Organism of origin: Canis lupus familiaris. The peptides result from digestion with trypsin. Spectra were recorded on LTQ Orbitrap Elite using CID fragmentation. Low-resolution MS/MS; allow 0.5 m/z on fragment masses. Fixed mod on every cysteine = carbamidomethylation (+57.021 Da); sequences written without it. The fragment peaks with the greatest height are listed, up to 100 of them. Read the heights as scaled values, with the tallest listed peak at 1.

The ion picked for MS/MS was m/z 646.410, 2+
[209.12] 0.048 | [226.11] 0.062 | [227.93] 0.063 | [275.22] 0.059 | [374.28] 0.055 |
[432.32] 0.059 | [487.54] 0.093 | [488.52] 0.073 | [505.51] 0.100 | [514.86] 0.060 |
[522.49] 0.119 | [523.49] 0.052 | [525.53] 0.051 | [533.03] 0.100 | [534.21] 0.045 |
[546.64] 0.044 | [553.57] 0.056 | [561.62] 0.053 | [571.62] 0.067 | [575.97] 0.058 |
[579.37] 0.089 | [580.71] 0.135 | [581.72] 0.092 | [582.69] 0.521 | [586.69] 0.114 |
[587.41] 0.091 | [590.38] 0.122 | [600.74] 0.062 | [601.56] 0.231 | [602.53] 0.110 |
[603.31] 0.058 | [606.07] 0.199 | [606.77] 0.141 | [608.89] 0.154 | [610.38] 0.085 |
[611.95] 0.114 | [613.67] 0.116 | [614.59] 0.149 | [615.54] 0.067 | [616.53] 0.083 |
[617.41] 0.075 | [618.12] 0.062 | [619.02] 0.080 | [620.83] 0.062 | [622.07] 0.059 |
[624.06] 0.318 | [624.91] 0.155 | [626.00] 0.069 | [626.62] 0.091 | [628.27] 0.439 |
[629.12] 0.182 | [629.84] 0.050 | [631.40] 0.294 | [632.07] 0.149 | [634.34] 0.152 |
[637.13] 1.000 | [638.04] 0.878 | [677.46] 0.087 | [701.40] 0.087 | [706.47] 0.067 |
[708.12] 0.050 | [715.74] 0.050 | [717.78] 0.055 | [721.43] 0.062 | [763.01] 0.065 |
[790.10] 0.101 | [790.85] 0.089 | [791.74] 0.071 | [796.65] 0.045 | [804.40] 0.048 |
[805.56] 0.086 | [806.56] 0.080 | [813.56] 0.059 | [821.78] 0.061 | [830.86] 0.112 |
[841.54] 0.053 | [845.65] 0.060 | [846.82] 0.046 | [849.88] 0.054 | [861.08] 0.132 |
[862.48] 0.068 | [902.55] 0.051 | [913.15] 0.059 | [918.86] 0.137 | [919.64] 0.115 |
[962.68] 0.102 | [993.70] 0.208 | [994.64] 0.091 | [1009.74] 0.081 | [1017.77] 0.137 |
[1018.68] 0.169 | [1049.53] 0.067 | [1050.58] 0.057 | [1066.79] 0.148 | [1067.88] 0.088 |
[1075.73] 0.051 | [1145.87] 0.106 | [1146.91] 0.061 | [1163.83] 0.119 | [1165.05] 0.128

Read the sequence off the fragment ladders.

Precursor m/z 646.410 at 2+ works out to 1290.805 Da neutral mass.

y ladder (C-terminus first), start = water + proton (19.018):
y2 275.22: +256.20 = possibly K/Q + K/Q
y3 374.28: +99.06 = V
y4 487.54: +113.26 = L/I
y5 586.69: +99.15 = V
y7 813.56: +226.87 = a gap consistent with A + R, or K/Q + V, or L/I + N
y9 1009.74: +196.18 = a gap consistent with P + V
y10 1066.79: +57.05 = G
y11 1163.83: +97.04 = P
The whole peptide (MH+) lies 127.98 above the last y ion, matching K/Q

The b series goes from the N-terminus, and its starting value is a proton (1.007):
b2 226.11: +225.10 = a gap consistent with K/Q + P
b ion 706.47: +480.36 = a gap of unknown composition
b ion 805.56: +99.09 = V
b ion 918.86: +113.30 = L/I
b ion 1017.77: +98.91 = V
b ion 1145.87: +128.10 = K/Q
Whole peptide (MH+, less water) minus the last b ion: 127.93 = K/Q

Combined: (K/Q)PG<196.18><226.87>VLV(K/Q)(K/Q). These steps give only the mass of each gap. L = Leu or Ile.

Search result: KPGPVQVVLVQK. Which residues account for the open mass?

PV accounts for the 196.18 gap (calc. 196.121).
QV accounts for the 226.87 gap (calc. 227.127).
Total: 1290.802 Da calculated, 1290.805 Da from the precursor.

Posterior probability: 99%
Fragment assignments: prec-H2O++ at 637.13 | y11++ at 582.69 | y10 at 1066.79 | b9 at 918.86 | b10 at 1017.77 | b6-NH3 at 590.38 | y11 at 1163.83 | y5 at 586.69 | b11 at 1145.87 | y9++ at 505.51 | y4 at 487.54 | y10 M+1 at 1067.88 | b8 at 805.56 | y9 at 1009.74 | b7 at 706.47 | b2 at 226.11 | y7 at 813.56 | y2 at 275.22 | y3 at 374.28 | b2-NH3 at 209.12 | y7-NH3 at 796.65